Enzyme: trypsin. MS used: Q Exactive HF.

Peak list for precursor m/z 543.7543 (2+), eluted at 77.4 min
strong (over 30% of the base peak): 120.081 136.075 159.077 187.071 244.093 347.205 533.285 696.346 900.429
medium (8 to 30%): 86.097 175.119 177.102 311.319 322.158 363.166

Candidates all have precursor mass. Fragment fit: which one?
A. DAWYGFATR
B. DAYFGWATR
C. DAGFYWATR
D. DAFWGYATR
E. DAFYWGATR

DAGFYWATR, option C.

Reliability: very strong, 99%
Fragment matches:
* 696.346 = y5
* 159.077 = a2
* 533.285 = y4
* 187.071 = b2
* 120.081 = imm(F)
* 900.429 = y7
* 244.093 = b3
* 136.075 = imm(Y)
* 347.205 = y3
* 175.119 = y1